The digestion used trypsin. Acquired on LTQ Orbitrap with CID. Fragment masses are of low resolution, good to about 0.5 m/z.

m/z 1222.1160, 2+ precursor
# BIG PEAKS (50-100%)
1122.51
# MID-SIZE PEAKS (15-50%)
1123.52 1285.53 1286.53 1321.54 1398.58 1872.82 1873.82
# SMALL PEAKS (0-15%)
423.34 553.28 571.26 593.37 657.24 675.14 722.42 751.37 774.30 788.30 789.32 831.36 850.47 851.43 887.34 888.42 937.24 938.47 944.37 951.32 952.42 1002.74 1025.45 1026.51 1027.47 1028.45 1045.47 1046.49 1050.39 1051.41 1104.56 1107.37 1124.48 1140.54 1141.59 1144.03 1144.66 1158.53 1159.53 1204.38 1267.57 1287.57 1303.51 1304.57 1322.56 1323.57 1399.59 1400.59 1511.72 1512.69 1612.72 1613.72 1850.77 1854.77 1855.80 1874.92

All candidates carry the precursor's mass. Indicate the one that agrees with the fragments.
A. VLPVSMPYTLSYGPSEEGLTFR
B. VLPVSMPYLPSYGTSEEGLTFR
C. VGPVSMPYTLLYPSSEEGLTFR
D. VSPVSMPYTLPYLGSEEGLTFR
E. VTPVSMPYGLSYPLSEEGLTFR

C.

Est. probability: 0.99
Explained peaks:
| m/z | ion |
|---|---|
| 593.37 | y_5 |
| 722.42 | y_6 |
| 938.47 | y_8 |
| 1025.45 | y_9 |
| 1122.51 | y_10 |
| 1285.53 | y_11 |
| 1398.58 | y_12 |
| 1511.72 | y_13 |
| 1612.72 | y_14 |
| 1872.82 | y_16 |
| 1144.03 | y_20^2+ |
| 571.26 | b_6 |
| 831.36 | b_8 |
| 1045.47 | b_10 |
| 1158.53 | b_11 |
| 1321.54 | b_12 |
| 1850.77 | b_17 |
| 1104.56 | y_10-H2O |
| 553.28 | b_6-H2O |
| 1027.47 | b_10-H2O |
| 1140.54 | b_11-H2O |
| 1303.51 | b_12-H2O |
| 1026.51 | y_9 isotope |
| 1028.45 | b_10-H2O isotope |
| 1046.49 | b_10 isotope |
| 1123.52 | y_10 isotope |
| 1141.59 | b_11-H2O isotope |
| 1159.53 | b_11 isotope |
| 1286.53 | y_11 isotope |
| 1322.56 | b_12 isotope |
| 1399.59 | y_12 isotope |
| 1512.69 | y_13 isotope |
| 1613.72 | y_14 isotope |
| 1873.82 | y_16 isotope |